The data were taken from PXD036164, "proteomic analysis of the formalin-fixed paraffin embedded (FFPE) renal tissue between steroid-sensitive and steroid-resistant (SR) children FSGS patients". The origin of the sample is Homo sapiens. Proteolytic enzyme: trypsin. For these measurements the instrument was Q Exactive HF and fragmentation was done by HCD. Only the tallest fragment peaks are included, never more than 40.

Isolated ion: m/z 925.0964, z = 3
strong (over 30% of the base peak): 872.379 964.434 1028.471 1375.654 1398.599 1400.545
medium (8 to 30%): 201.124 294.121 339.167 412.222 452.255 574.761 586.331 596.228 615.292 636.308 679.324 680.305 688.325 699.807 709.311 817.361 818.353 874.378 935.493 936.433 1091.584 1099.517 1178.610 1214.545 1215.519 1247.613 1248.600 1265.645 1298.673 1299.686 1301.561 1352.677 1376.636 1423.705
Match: (fo)-HQGSELHFPSVQPSDAGVYIC(cam)TC(cam)R
Assignment confidence: fairly high
Mods: formylation on the N-terminus, carbamidomethylation on C21 and carbamidomethylation on C23
Share of listed intensity explained: 63%
From protein: Basement membrane-specific heparan sulfate proteoglycan core protein (HSPG2, P98160)
Residues: 1726-1749
Measured neutral mass: 2772.267 Da
Order taken from the database: H1-Q2, G3-L6, P9-S10, V11-Q12, G17-V18, C21-R24
Fragment matches: 596.23: y4; 709.31: y5; 872.38: y6; 1028.47: y8; 1099.52: y9; 1214.55: y10; 1301.56: y11; 1398.60: y12; 699.81: y12++; 294.12: b2; 680.31: b6; 817.36: b7; 964.43: b8; 574.76: b10++; 1375.65: b12; 688.33: b12++; 615.29: b11-H2O++; 679.32: b12-H2O++; 936.43: a8; 412.22: internal-PSVQ